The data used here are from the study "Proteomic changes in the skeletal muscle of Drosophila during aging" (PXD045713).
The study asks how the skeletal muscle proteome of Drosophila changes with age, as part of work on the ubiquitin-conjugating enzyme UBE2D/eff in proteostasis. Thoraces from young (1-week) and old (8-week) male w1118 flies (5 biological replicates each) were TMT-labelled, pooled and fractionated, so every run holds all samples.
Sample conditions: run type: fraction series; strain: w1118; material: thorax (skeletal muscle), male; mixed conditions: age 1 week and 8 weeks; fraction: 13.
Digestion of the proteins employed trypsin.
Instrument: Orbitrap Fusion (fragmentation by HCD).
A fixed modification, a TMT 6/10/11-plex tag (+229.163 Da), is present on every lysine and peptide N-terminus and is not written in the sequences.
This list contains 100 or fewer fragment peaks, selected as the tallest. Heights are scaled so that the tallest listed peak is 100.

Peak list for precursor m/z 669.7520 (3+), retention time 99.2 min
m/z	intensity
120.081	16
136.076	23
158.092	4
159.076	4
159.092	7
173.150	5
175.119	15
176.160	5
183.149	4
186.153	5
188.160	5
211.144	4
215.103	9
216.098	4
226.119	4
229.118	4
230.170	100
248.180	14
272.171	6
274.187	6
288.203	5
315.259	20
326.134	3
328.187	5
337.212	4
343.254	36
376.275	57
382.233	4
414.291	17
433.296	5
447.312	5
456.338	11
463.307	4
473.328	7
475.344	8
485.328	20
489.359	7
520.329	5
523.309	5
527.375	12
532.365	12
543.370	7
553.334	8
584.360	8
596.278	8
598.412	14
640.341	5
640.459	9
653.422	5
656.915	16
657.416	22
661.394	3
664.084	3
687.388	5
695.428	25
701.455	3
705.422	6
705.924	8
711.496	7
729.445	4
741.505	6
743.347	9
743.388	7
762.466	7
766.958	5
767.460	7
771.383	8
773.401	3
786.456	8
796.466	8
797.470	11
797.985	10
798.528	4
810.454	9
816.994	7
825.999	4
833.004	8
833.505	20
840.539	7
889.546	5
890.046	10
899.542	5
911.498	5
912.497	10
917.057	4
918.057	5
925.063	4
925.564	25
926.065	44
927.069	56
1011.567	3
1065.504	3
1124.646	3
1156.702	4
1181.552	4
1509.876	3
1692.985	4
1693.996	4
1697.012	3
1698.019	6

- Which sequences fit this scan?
  LAAILEKDYGVK (confidence 99%)

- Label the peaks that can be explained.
  376.275 y1
475.344 y2
532.365 y3
695.428 y4
810.454 y5
584.360 y6^2
705.422 y8^2
833.004 y11^2
343.254 b1
414.291 b2
485.328 b3
598.412 b4
711.496 b5
840.539 b6
656.915 b8^2
766.958 b10^2
729.445 b9-H2O^2
315.259 a1
664.084 parent-NH3^3
136.076 Y immonium
230.170 tag ion
657.416 b8^2 M+1
705.924 y8^2 M+1
767.460 b10^2 M+1